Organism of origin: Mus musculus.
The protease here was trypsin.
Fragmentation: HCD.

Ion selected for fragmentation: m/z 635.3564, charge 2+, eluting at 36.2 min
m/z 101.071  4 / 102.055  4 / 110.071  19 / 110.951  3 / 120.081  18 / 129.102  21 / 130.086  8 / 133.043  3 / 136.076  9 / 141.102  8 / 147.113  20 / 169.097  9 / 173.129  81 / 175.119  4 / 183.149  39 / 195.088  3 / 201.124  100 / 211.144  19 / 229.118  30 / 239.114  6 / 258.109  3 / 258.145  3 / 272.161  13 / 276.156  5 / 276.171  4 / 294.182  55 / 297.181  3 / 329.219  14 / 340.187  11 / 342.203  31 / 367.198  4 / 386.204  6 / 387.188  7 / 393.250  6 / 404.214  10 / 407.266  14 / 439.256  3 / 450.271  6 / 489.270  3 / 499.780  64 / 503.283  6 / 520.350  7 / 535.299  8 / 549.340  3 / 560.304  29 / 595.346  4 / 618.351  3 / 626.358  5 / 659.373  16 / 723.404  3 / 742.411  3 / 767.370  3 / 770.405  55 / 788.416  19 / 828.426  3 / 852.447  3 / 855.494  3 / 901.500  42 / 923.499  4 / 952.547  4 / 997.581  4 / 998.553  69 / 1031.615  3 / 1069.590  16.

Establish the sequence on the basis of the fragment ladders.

The precursor ion (m/z 635.3564, charge 2+) has a neutral mass of 1268.698 Da.

Starting from water plus a proton (19.018), the y series reads from the C-terminus:
y1 147.113: +128.095 = K
y2 276.156: +129.043 = E
y3 404.214: +128.058 = Q
y4 503.283: +99.069 = V
y5 560.304: +57.021 = G
y6 659.373: +99.069 = V
y7 788.416: +129.043 = a gap consistent with E
y8 901.500: +113.084 = L/I
y9 998.553: +97.053 = P
y10 1069.590: +71.037 = A
From: last y ion; to: whole peptide (MH+); difference: 200.12 = a gap consistent with L/I + S, or T + V

b ladder, read from the N-terminal end, beginning with a proton (1.007):
b2 201.124: +200.117 = a gap consistent with L/I + S, or T + V
b3 272.161: +71.037 = A

The steps fix [200.117]APL[129.043]VGVQEK, where a mass stands for residues that they leave open. Read L as L or I.

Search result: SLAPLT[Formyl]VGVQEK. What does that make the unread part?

200.117 = SL (calculated 200.116)
129.043 = T[Formyl] (calculated 129.043)
Total: 1268.698 Da calculated, 1268.698 Da from the precursor.

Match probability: 90%
Peak assignments: 201.124 b2, 173.129 a2, 998.553 y9, 499.780 y9^2+, 770.405 y7-H2O, 901.500 y8, 183.149 internal-PL-CO, 342.203 internal-LT[Formyl]V, 229.118 internal-T[Formyl]V, 560.304 y5, 129.102 y1-H2O, 147.113 y1, 211.144 internal-PL, 788.416 y7, 1069.590 y10, 659.373 y6, 272.161 b3, 340.187 internal-PLT[Formyl], 404.214 y3, 169.097 internal-AP, 535.299 y10^2+, 141.102 internal-AP-CO, 130.086 y1-NH3, 387.188 y3-NH3, 386.204 y3-H2O, 503.283 y4, 626.358 parent-H2O^2+, 276.156 y2, 102.055 imm(E), 595.346 internal-PLT[Formyl]VGV, 101.071 imm(Q), 258.109 internal-QE, 258.145 y2-H2O, 439.256 internal-PLT[Formyl]V